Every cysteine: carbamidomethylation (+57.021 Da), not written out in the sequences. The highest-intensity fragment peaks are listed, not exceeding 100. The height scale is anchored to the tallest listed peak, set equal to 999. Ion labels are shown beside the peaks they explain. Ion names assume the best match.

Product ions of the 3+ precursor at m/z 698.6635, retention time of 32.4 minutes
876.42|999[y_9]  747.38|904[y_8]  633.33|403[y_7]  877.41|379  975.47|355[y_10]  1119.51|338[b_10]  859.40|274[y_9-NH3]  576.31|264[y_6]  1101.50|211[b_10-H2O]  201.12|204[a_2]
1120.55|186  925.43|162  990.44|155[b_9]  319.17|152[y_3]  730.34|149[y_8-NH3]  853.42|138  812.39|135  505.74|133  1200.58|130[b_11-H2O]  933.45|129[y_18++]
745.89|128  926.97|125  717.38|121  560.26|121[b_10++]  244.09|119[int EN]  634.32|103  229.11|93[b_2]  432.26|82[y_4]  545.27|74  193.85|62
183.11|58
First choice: EVGKDSLTCEVENGGSLGSR
Assignment confidence: highly likely
Also possible: -
Modifications: only the fixed ones
Mass error: -0.4 ppm
Share of listed intensity explained: 74%
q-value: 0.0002
From protein: Pyruvate kinase (Pyk, O62619)
Position in protein: 190-209
Measured neutral mass: 2092.969 Da
Order not fixed by the main ion series: E1-V2, G3-C9, G15-S16, G18-R20

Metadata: Species sampled: Drosophila melanogaster. Conditions of this sample: strain: S2 cells; material: nuclear extract; extract: immunoprecipitation eluate. The peptides result from digestion with trypsin. MS used: Orbitrap Fusion Lumos.